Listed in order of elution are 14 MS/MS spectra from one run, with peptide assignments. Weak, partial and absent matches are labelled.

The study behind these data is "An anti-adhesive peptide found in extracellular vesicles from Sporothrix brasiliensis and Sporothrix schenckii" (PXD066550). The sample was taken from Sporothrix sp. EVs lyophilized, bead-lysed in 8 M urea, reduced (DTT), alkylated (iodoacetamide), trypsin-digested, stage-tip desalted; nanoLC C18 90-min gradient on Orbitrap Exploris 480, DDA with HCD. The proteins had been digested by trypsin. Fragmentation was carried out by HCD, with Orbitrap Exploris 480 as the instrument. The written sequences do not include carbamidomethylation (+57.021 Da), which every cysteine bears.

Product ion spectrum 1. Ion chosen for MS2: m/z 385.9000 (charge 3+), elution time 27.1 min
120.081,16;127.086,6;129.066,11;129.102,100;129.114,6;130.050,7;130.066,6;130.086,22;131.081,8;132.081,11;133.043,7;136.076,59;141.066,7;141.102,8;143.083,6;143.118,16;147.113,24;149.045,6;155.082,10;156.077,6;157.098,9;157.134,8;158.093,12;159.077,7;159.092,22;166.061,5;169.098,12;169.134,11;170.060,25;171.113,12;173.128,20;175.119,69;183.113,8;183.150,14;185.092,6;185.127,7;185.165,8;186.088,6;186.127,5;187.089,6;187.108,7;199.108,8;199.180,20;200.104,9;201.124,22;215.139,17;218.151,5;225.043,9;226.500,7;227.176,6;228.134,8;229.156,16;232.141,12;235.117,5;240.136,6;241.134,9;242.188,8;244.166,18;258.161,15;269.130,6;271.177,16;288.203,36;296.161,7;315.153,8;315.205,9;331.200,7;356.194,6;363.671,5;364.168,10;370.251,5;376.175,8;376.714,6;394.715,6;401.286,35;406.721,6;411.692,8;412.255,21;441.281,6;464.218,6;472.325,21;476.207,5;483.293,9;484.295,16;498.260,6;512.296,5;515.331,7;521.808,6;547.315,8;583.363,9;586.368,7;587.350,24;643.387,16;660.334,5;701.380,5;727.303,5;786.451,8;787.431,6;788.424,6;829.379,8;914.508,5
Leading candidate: LKQAQDAIIR
Probability correct: 99%
Alternative assignments: n/a
Monoisotopic mass: 1154.6772 Da
Explained intensity: 21%
Measured neutral mass: 1154.678 Da
Fragment matches: 129.114 -> immonium R | 158.093 -> y1-NH3 | 175.119 -> y1 | 242.188 -> b2 | 271.177 -> y2-NH3 | 288.203 -> y2 | 370.251 -> b3 | 401.286 -> y3 | 441.281 -> b4 | 472.325 -> y4 | 521.808 -> y9^2 | 587.350 -> y5 | 786.451 -> y7 | 914.508 -> y8

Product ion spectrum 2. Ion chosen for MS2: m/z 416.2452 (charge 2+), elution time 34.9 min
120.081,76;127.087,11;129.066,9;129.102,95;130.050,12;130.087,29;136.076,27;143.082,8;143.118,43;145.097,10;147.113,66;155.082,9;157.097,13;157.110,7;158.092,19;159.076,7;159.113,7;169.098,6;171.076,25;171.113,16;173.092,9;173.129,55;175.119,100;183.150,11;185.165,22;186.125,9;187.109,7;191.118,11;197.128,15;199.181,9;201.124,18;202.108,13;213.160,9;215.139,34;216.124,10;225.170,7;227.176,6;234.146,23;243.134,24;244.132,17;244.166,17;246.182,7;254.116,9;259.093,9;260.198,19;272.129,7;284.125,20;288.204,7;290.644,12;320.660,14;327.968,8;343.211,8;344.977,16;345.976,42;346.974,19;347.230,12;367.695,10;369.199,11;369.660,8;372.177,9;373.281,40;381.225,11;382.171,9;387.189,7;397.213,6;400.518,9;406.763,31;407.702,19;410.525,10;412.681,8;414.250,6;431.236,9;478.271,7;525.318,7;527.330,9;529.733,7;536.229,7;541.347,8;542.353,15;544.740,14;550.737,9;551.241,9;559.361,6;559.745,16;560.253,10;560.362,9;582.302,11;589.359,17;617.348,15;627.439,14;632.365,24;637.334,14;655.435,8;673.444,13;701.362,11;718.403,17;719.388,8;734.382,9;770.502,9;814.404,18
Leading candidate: LEEILSK
Probability correct: 90%
Alternative assignments: n/a
Monoisotopic mass: 830.4749 Da
Explained intensity: 20%
Measured neutral mass: 830.476 Da
Fragment matches: 129.102 -> y1-H2O | 130.087 -> y1-NH3 | 147.113 -> y1 | 215.139 -> a2 | 234.146 -> y2 | 243.134 -> b2 | 347.230 -> y3 | 372.177 -> b3 | 589.359 -> y5 | 718.403 -> y6

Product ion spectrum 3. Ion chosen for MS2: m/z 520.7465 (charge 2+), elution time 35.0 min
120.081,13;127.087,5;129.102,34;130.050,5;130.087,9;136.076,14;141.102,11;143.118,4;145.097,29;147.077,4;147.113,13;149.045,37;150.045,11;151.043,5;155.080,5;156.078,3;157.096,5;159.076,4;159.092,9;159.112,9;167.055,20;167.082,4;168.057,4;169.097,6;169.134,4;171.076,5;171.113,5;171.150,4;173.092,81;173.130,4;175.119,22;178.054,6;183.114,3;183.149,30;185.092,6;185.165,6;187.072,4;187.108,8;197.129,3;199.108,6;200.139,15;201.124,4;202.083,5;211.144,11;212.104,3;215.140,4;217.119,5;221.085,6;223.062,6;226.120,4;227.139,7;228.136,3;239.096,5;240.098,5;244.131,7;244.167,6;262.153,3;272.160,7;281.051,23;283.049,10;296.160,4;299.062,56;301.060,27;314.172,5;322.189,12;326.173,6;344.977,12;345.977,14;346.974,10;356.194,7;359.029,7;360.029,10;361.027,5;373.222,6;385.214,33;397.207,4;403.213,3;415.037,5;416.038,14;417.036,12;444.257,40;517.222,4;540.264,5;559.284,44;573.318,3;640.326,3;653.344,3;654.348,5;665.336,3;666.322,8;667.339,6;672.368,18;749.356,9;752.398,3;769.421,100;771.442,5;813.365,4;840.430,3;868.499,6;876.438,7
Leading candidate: NIM(+15.99)AASDFR
Probability correct: 90%
Alternative assignments: n/a
Monoisotopic mass: 1039.4757 Da
Explained intensity: 7%
Measured neutral mass: 1039.478 Da
Fragment matches: 120.081 -> immonium F | 175.119 -> y1 | 200.139 -> a2 | 228.136 -> b2 | 322.189 -> y2 | 666.322 -> y6 | 813.365 -> y7

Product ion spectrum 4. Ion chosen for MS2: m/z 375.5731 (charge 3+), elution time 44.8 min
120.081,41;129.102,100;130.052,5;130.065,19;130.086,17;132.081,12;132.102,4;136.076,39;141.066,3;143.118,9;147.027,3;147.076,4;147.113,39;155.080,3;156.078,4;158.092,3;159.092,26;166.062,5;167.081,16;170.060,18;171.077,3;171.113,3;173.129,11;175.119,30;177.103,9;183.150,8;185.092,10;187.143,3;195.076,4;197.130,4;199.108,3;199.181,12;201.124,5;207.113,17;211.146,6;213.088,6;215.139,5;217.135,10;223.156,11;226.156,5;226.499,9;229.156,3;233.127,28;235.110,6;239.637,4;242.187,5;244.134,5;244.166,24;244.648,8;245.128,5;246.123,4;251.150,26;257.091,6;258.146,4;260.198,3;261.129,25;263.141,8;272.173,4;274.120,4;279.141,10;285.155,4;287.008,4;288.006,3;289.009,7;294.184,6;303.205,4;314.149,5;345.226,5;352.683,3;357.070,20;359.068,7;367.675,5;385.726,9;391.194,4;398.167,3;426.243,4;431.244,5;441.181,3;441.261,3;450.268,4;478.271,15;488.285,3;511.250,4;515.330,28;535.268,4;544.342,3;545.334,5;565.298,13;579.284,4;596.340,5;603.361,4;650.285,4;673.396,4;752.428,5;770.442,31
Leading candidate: LLKPEGNLLK
Probability correct: 99%
Alternative assignments: n/a
Monoisotopic mass: 1123.6965 Da
Explained intensity: 27%
Measured neutral mass: 1123.697 Da
Fragment matches: 129.102 -> y1-H2O | 130.086 -> y1-NH3 | 147.113 -> y1 | 187.143 -> y3^2 | 199.181 -> a2 | 242.187 -> y2-H2O | 244.166 -> y4^2 | 260.198 -> y2 | 385.726 -> y7^2 | 441.261 -> y8-NH3^2 | 544.342 -> y5 | 673.396 -> y6 | 752.428 -> b7 | 770.442 -> y7

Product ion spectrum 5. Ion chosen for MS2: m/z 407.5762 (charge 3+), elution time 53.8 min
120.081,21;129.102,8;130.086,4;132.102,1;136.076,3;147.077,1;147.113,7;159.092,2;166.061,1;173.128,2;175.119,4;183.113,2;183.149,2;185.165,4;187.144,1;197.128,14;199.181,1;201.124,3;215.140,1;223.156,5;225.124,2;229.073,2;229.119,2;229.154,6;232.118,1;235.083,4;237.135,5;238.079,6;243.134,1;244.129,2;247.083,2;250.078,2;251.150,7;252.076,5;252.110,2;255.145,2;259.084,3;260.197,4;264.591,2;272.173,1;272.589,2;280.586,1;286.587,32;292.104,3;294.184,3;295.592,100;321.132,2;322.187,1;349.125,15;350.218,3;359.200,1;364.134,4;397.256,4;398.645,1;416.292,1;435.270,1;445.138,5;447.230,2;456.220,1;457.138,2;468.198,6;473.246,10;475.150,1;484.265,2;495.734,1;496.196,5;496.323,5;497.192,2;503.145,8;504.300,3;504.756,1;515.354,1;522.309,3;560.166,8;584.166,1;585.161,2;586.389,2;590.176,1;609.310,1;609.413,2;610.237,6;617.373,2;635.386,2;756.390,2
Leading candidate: HIAISLINSPR
Probability correct: 90%
Alternative assignments: n/a
Monoisotopic mass: 1219.7037 Da
Explained intensity: 10%
Measured neutral mass: 1219.707 Da
Fragment matches: 175.119 -> y1 | 223.156 -> a2 | 251.150 -> b2 | 255.145 -> y2-NH3 | 272.173 -> y2 | 322.187 -> b3 | 359.200 -> y3 | 435.270 -> b4 | 456.220 -> y4-NH3 | 473.246 -> y4 | 504.300 -> b5-H2O | 522.309 -> b5 | 617.373 -> b6-H2O | 635.386 -> b6

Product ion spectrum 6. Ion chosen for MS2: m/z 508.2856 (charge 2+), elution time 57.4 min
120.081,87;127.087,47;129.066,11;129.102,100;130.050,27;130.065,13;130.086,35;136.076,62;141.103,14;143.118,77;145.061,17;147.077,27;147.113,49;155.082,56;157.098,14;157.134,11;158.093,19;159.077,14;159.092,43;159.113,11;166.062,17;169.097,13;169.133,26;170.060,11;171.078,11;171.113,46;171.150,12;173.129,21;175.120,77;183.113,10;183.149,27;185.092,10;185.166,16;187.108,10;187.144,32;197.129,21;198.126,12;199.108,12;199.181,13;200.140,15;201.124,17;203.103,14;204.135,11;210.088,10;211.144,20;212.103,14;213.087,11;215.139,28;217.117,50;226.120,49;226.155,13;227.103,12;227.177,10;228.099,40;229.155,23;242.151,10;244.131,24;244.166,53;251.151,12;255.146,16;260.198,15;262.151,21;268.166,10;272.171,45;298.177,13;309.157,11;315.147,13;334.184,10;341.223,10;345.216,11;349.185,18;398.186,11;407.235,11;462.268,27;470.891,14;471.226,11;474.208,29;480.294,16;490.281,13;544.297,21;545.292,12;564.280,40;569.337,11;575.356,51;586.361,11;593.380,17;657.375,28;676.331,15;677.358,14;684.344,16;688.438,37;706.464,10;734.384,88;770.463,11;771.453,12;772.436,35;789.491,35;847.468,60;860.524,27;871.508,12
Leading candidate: GSVWQLTPK
Probability correct: 45%
Alternative assignments: GSVWQITPK, 45%
Measured neutral mass: 1014.557 Da
Fragment matches (first sequence): 129.102 -> y1-H2O | 130.086 -> y1-NH3 | 145.061 -> b2 | 147.113 -> y1 | 159.092 -> immonium W | 226.120 -> b3-H2O | 226.155 -> y2-H2O | 244.131 -> b3 | 244.166 -> y2 | 345.216 -> y3 | 569.337 -> y5-NH3 | 586.361 -> y5 | 772.436 -> y6 | 871.508 -> y7

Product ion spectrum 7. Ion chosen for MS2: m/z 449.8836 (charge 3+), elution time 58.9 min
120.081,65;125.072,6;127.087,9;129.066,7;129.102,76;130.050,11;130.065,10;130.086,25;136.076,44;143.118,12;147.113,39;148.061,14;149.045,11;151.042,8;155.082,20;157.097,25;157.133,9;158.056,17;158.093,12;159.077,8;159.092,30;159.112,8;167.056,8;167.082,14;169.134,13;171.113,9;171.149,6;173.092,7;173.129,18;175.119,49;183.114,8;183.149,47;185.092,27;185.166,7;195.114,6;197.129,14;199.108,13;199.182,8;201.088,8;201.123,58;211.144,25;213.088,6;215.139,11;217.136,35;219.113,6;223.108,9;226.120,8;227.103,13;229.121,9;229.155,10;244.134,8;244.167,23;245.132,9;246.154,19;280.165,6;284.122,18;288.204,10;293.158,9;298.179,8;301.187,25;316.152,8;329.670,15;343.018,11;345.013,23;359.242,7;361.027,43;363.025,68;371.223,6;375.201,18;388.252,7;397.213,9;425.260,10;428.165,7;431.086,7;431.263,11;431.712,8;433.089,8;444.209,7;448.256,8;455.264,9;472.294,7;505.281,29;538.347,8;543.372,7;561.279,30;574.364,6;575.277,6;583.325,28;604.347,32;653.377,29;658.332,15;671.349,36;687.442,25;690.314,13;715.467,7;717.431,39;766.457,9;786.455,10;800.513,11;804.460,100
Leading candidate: KMDLSDPWEAR
Probability correct: 90%
Alternative assignments: n/a
Monoisotopic mass: 1346.6289 Da
Explained intensity: 12%
Measured neutral mass: 1346.629 Da
Fragment matches: 158.093 -> y1-NH3 | 159.092 -> immonium W | 175.119 -> y1 | 246.154 -> y2 | 329.670 -> y5^2 | 375.201 -> y3 | 444.209 -> parent-NH3^3 | 561.279 -> y4 | 658.332 -> y5 | 690.314 -> b6

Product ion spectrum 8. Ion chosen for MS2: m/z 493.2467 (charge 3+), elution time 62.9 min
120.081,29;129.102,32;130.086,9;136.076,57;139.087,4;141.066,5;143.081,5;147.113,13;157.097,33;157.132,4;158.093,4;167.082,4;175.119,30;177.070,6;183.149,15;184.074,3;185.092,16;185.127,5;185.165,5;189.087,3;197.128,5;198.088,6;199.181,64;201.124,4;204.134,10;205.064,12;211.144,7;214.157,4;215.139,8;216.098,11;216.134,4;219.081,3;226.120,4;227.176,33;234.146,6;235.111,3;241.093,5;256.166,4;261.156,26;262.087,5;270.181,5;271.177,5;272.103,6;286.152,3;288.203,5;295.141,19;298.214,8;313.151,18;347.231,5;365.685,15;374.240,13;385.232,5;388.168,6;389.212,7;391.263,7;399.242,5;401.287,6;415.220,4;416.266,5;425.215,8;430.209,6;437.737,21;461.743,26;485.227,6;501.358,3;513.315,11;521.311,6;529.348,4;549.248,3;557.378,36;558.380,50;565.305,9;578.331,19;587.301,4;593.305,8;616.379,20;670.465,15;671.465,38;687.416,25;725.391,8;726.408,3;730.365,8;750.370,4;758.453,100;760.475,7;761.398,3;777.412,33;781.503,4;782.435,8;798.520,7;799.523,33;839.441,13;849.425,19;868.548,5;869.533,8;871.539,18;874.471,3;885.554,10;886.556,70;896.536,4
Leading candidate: KSELEYYSMLSK
Probability correct: 90%
Alternative assignments: n/a
Monoisotopic mass: 1476.7170 Da
Explained intensity: 11%
Measured neutral mass: 1476.718 Da
Fragment matches: 129.102 -> y1-H2O | 130.086 -> y1-NH3 | 136.076 -> immonium Y | 147.113 -> y1 | 216.134 -> b2 | 234.146 -> y2 | 347.231 -> y3 | 565.305 -> y5 | 587.301 -> b5 | 750.370 -> b6

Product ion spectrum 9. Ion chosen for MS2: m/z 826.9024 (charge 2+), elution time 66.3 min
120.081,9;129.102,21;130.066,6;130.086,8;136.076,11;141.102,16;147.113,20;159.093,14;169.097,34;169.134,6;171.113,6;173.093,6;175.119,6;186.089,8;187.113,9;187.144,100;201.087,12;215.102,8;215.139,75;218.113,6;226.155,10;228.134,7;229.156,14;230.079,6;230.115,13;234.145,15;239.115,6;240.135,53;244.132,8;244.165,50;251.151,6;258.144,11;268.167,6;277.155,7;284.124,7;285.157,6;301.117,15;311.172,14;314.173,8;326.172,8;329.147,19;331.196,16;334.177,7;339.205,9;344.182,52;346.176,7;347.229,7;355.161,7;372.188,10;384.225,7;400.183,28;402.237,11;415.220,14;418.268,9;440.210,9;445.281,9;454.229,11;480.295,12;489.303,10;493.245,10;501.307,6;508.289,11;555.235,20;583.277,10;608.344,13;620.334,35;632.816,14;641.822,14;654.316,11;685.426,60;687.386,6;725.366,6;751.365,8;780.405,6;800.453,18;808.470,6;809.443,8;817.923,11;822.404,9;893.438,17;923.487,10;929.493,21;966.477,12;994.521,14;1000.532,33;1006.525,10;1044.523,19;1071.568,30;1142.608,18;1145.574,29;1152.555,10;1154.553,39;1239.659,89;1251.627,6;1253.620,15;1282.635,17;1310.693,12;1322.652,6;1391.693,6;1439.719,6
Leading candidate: VDNAVCADTVYNAIK
Probability correct: 90%
Alternative assignments: n/a
Monoisotopic mass: 1651.7876 Da
Explained intensity: 15%
Measured neutral mass: 1651.790 Da
Fragment matches: 129.102 -> y1-H2O | 130.086 -> y1-NH3 | 136.076 -> immonium Y | 147.113 -> y1 | 215.102 -> b2 | 329.147 -> b3 | 372.188 -> a4 | 400.183 -> b4 | 445.281 -> y4 | 608.344 -> y5 | 654.316 -> y12-NH3^2 | 808.470 -> y7 | 923.487 -> y8 | 994.521 -> y9 | 1154.553 -> y10 | 1253.620 -> y11

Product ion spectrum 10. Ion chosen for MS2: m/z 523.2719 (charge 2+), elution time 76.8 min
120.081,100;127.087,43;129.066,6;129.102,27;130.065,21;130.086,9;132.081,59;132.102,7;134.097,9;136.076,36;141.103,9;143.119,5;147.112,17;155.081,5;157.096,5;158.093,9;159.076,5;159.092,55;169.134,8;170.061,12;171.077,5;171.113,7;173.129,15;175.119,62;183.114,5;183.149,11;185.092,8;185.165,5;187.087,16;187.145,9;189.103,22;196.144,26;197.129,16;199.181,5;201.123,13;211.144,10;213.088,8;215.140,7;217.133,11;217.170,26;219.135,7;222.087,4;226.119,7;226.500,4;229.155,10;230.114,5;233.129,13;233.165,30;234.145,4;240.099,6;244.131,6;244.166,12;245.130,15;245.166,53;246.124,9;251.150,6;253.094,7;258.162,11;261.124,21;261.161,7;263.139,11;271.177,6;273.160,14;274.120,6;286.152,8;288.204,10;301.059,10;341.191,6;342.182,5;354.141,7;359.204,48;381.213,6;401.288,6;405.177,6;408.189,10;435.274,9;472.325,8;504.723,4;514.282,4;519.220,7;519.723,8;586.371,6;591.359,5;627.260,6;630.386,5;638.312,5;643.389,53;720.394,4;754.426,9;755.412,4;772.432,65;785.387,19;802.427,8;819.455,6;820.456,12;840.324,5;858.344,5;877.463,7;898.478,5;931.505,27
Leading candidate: FLFEQFSK
Probability correct: 90%
Alternative assignments: n/a
Monoisotopic mass: 1044.5280 Da
Explained intensity: 16%
Measured neutral mass: 1044.529 Da
Fragment matches: 120.081 -> immonium F | 129.102 -> y1-H2O | 130.086 -> y1-NH3 | 147.112 -> y1 | 233.165 -> a2 | 234.145 -> y2 | 261.161 -> b2 | 381.213 -> y3 | 638.312 -> y5 | 785.387 -> y6 | 898.478 -> y7

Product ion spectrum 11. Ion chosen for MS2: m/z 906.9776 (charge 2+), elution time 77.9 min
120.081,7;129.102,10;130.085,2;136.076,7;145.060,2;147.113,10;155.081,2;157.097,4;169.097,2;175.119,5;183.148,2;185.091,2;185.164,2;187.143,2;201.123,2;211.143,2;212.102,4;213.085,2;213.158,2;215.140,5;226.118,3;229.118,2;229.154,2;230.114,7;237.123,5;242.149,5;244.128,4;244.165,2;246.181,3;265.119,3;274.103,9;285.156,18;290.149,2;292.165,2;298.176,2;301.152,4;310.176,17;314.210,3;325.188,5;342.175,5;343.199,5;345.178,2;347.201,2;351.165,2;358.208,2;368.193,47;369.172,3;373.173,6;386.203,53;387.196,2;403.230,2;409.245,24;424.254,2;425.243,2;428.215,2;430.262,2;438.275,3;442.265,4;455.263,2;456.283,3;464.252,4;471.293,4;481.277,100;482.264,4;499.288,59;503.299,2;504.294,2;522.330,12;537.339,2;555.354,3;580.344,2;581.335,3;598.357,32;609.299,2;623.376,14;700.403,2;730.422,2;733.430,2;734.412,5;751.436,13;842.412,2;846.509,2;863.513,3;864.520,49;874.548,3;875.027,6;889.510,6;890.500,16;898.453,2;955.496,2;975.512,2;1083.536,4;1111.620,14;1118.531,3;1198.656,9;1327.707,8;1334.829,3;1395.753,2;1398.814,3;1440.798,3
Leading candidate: SGEVIESPANVAQAIATR
Probability correct: 90%
Alternative assignments: n/a
Monoisotopic mass: 1811.9377 Da
Explained intensity: 9%
Measured neutral mass: 1811.941 Da
Fragment matches: 145.060 -> b2 | 175.119 -> y1 | 274.103 -> b3 | 345.178 -> a4 | 347.201 -> y3 | 373.173 -> b4 | 730.422 -> y7 | 898.453 -> parent-NH3^2 | 1083.536 -> b11 | 1111.620 -> y11 | 1198.656 -> y12 | 1327.707 -> y13 | 1440.798 -> y14

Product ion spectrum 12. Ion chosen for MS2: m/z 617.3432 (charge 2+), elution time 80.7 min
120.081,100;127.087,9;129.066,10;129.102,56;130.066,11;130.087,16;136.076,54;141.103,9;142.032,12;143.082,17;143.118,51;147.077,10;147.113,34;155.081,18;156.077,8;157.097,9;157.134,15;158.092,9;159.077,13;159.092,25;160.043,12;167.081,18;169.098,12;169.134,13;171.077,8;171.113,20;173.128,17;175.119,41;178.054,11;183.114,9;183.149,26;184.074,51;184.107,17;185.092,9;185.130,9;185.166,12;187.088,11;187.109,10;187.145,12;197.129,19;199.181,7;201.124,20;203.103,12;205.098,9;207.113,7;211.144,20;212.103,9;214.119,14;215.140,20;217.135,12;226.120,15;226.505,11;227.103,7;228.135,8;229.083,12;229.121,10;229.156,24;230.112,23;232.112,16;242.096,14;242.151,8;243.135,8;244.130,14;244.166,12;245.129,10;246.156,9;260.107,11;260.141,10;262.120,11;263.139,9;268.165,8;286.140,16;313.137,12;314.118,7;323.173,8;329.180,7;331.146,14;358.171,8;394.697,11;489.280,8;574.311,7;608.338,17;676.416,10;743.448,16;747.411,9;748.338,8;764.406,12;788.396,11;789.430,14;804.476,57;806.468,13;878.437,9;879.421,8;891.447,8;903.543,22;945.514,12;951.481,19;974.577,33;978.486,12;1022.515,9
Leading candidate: QMAVGAFAVALR
Probability correct: 90%
Alternative assignments: n/a
Monoisotopic mass: 1232.6700 Da
Explained intensity: 24%
Measured neutral mass: 1232.672 Da
Fragment matches: 120.081 -> immonium F | 158.092 -> y1-NH3 | 175.119 -> y1 | 228.135 -> internal AVG | 232.112 -> a2 | 242.096 -> b2-H2O | 242.151 -> internal AVA | 260.107 -> b2 | 313.137 -> b3-H2O | 314.118 -> b3-NH3 | 331.146 -> b3 | 608.338 -> parent-H2O^2 | 676.416 -> y6 | 804.476 -> y8 | 903.543 -> y9 | 974.577 -> y10

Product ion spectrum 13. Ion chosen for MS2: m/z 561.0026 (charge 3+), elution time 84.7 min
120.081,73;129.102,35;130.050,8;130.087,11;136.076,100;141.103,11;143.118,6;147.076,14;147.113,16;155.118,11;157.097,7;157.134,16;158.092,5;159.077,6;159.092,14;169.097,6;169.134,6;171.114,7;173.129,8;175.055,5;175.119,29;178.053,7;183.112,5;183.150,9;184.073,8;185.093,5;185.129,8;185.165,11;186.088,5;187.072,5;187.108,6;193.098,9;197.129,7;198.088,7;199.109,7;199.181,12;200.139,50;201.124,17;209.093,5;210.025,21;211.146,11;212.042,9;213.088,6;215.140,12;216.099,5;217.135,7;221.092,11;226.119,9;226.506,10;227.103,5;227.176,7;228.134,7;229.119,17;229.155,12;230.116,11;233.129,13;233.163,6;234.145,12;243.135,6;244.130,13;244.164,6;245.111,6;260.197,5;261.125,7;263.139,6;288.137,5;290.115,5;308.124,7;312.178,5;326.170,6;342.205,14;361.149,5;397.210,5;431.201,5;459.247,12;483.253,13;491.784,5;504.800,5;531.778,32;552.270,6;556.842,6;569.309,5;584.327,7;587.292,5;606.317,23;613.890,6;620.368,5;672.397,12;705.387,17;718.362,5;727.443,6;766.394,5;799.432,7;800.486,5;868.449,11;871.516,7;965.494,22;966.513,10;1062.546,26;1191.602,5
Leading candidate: NIDLLLQAKPDILSK
Probability correct: 90%
Alternative assignments: n/a
Monoisotopic mass: 1679.9822 Da
Explained intensity: 15%
Measured neutral mass: 1679.986 Da
Fragment matches: 129.102 -> y1-H2O | 130.087 -> y1-NH3 | 147.113 -> y1 | 200.139 -> a2 | 228.134 -> b2 | 234.145 -> y2 | 491.784 -> y9-NH3^2 | 556.842 -> y10^2 | 672.397 -> y6 | 727.443 -> y13^2 | 800.486 -> y7 | 871.516 -> y8

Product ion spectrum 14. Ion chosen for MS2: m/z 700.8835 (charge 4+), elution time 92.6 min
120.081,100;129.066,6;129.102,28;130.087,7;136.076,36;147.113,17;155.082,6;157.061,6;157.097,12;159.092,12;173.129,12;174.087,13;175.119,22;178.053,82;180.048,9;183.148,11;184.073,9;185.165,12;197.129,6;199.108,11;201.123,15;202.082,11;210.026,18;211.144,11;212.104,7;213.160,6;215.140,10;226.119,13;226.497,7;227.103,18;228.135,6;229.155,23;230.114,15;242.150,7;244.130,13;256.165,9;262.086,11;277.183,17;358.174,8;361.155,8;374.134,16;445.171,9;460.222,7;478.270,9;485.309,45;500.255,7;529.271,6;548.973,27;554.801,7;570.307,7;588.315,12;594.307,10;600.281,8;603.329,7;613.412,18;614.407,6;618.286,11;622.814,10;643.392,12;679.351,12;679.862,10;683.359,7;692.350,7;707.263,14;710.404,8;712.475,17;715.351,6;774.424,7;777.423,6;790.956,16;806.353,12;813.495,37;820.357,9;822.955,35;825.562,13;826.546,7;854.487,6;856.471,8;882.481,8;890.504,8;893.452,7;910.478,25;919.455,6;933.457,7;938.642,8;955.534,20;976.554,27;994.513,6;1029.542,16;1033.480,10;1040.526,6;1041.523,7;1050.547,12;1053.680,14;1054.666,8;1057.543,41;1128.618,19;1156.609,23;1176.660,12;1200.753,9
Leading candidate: NSTGPRPSLFVPEM(+15.99)AFDLLVKPQIK
Probability correct: 99%
Alternative assignments: n/a
Monoisotopic mass: 2799.4993 Da
Explained intensity: 40%
Measured neutral mass: 2799.505 Da
Fragment matches: 120.081 -> immonium F | 129.102 -> y1-H2O | 130.087 -> y1-NH3 | 147.113 -> y1 | 174.087 -> a2 | 184.073 -> b2-H2O | 202.082 -> b2 | 485.309 -> y4 | 529.271 -> b10^2 | 548.973 -> y14^3 | 570.307 -> b11-NH3^2 | 613.412 -> y5 | 692.350 -> b7-H2O | 712.475 -> y6 | 774.424 -> y13^2 | 790.956 -> y14-CH4SO^2 | 822.955 -> y14^2 | 825.562 -> y7 | 882.481 -> a9 | 893.452 -> b9-NH3 | 910.478 -> b9 | 938.642 -> y8 | 1029.542 -> a10 | 1040.526 -> b10-NH3 | 1041.523 -> b10-NH3 isotope | 1053.680 -> y9 | 1057.543 -> b10 | 1128.618 -> a11 | 1156.609 -> b11 | 1200.753 -> y10